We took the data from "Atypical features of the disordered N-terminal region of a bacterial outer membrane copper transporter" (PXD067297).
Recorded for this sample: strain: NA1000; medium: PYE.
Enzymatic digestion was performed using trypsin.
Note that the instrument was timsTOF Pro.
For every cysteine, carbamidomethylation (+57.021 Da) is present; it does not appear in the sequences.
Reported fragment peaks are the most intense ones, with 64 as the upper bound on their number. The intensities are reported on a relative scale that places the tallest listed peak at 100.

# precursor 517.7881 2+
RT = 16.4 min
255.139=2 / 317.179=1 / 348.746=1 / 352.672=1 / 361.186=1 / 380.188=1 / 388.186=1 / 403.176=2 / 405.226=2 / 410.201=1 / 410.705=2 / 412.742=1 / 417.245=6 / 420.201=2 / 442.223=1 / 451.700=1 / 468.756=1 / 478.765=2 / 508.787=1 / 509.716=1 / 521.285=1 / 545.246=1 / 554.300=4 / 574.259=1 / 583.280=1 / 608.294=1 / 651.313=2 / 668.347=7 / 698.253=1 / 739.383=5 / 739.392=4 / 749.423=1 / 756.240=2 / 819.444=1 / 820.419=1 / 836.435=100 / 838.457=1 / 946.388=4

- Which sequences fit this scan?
  VVPANHLER (99%)

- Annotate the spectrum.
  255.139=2 [unknown] / 317.179=1 [unknown] / 348.746=1 [unknown] / 352.672=1 [unknown] / 361.186=1 [y6-H2O++] / 380.188=1 [unknown] / 388.186=1 [unknown] / 403.176=2 [unknown] / 405.226=2 [unknown] / 410.201=1 [unknown] / 410.705=2 [unknown] / 412.742=1 [unknown] / 417.245=6 [y3+] / 420.201=2 [internal PANH] / 442.223=1 [unknown] / 451.700=1 [unknown] / 468.756=1 [unknown] / 478.765=2 [unknown] / 508.787=1 [p-H2O++] / 509.716=1 [unknown] / 521.285=1 [unknown] / 545.246=1 [unknown] / 554.300=4 [y4+] / 574.259=1 [unknown] / 583.280=1 [unknown] / 608.294=1 [unknown] / 651.313=2 [y5-NH3+] / 668.347=7 [y5+] / 698.253=1 [unknown] / 739.383=5 [y6+] / 739.392=4 [unknown] / 749.423=1 [unknown] / 756.240=2 [unknown] / 819.444=1 [unknown] / 820.419=1 [unknown] / 836.435=100 [y7+] / 838.457=1 [unknown] / 946.388=4 [unknown]

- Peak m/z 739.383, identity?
  The signal at m/z 739.383 corresponds to y6+, namely the last 6 residues (ANHLER), charge 1+.

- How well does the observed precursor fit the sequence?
  Theoretical m/z 517.7907; mass error -5.1 ppm.